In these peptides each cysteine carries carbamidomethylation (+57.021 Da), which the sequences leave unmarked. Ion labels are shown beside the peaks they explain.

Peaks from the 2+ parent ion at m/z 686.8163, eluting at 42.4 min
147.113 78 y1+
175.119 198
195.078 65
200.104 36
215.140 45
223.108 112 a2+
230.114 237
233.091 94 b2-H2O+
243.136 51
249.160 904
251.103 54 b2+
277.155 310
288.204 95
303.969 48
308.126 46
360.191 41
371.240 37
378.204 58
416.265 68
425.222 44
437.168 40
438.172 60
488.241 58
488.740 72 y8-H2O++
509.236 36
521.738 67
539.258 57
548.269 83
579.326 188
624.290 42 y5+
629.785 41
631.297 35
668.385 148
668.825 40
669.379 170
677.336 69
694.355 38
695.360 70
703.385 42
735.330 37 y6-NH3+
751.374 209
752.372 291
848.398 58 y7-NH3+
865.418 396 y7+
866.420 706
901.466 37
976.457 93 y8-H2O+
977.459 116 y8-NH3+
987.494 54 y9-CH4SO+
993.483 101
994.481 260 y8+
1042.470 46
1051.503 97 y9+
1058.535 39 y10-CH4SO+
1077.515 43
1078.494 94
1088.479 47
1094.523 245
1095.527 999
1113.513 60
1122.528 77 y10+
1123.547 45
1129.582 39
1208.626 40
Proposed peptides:
  YSAGELQQMM[Oxidation]AK | 50%
  YSAGELQQM[Oxidation]MAK | 50%
Taxon: Bos taurus | Neutral mass: 1371.618 Da

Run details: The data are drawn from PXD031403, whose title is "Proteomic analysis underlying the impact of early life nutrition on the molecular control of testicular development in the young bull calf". organism=Bos taurus. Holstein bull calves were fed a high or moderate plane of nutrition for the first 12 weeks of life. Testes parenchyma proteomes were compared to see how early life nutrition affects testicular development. Recorded for this sample: material: testes parenchyma. The digestion used trypsin. MS instrument: Q Exactive | fragmentation: HCD.